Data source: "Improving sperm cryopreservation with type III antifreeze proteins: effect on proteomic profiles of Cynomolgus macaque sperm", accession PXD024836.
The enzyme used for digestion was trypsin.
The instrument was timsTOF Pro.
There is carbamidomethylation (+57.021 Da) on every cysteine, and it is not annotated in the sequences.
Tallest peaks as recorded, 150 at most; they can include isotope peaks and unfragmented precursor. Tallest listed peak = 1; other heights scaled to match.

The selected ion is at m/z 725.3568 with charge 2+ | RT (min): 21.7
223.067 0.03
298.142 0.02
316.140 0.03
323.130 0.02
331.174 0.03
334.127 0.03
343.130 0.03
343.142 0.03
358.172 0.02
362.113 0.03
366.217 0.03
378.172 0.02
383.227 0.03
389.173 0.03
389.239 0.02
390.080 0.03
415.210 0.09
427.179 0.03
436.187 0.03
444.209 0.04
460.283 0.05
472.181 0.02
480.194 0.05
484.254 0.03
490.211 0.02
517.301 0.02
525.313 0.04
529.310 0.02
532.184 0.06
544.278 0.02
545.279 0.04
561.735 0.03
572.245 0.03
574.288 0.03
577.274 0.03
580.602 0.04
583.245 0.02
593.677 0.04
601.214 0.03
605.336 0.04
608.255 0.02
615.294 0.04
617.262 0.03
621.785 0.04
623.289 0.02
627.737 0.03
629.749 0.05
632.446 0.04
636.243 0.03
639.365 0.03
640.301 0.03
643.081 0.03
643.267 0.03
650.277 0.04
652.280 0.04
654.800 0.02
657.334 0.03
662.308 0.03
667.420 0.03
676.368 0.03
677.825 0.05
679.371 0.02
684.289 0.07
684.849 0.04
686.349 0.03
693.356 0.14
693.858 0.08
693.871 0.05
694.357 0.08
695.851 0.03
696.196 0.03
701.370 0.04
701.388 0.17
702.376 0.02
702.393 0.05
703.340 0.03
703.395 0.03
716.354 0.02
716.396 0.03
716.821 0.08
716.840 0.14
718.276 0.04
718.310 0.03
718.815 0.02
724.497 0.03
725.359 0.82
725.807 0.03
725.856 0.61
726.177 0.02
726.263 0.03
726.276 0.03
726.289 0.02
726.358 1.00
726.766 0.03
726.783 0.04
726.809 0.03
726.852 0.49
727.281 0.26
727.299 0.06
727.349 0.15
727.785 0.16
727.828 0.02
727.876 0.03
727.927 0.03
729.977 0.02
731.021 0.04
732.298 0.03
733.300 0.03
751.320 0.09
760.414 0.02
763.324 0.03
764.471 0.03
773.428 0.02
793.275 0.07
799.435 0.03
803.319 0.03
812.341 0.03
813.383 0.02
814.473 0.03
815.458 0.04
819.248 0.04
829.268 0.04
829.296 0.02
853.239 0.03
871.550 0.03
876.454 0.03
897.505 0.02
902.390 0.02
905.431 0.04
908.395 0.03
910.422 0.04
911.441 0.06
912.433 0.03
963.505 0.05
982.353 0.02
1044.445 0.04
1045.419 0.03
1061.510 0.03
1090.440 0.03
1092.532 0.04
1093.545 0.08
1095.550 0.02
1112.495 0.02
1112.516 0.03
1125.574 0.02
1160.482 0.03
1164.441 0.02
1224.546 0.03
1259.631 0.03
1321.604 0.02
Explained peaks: 358.172 [b3], 460.283 [y4], 517.301 [y5], 572.245 [b5-CH4SO], 636.243 [b5], 693.356 [p-CH4SO++], 693.858 [p-CH4SO++ isotope], 694.357 [p-CH4SO++ 2nd isotope], 701.388 [y7], 702.393 [y7 isotope], 703.395 [y7 2nd isotope], 716.354 [p-H2O++], 716.840 [p-NH3++], 725.359 [p++], 725.856 [p++ isotope], 732.298 [b6-NH3], 733.300 [b6-NH3 isotope], 814.473 [y8], 1044.445 [b10-NH3], 1092.532 [y10], 1321.604 [y12]
Candidate: KNDM[Oxidation]MLPSGALTR 0.50; else KNDMM[Oxidation]LPSGALTR 0.40
Neutral mass: 1448.699 Da